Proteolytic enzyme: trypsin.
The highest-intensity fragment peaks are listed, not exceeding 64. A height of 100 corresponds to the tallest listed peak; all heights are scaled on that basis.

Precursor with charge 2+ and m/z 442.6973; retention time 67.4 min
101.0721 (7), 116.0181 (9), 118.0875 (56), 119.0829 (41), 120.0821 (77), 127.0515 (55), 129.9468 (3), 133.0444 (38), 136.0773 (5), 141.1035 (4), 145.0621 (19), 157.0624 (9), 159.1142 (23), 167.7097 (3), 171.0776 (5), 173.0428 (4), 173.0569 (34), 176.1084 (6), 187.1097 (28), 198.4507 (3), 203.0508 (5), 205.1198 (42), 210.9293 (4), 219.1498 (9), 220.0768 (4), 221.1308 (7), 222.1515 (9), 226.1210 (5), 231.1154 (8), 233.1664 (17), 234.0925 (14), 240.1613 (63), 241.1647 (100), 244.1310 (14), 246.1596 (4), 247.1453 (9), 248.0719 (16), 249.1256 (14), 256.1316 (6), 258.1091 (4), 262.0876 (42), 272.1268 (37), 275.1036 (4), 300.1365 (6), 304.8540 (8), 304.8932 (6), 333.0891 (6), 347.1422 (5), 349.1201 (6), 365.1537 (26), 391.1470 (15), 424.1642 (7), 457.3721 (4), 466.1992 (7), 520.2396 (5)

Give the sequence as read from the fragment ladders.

The precursor sits at m/z 442.6973 with charge 2+, so the neutral mass is 883.380 Da.

y series, read from the C-terminus, starting from water plus a proton (19.018):
y1 118.0875: +99.0697 = V
y2 205.1198: +87.0323 = S
y3 365.1537: +160.0339 = C(+57.02)
y4 466.1992: +101.0455 = T
Beyond the last y ion, up to the whole peptide (MH+): 418.19 = unidentified residues

The b ions, taken from the N-terminus, build up from a proton (1.007):
b2 173.0569: +172.0496 = maybe D + G; order not shown
b3 272.1268: +99.0699 = V
b5 520.2396: +248.1128 = maybe F + T; order not shown
Remaining mass between the last b ion and MH+ - H2O: 346.14 = unidentified residues

Given the precursor mass, the b ion at 272.1268 and the y ion at 466.1992 break bonds that are 147.07 apart: F

These steps get as far as [gap 172.0496]VFTC[Carbamidomethyl]SV, leaving the gaps open.

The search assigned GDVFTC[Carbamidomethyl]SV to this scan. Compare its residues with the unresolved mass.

172.0496: GD, 172.048 by calculation
Peptide mass: 883.375 Da (calculated).

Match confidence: 99%
Peak identities:
118.0875: y1
120.0821: Imm-F
133.0444: Imm-C(cam)
145.0621: a2
173.0569: b2
187.1097: y2-H2O
205.1198: y2
244.1310: a3
272.1268: b3
347.1422: y3-H2O
349.1201: int. TC[Carbamidomethyl]S
365.1537: y3
466.1992: y4
520.2396: b5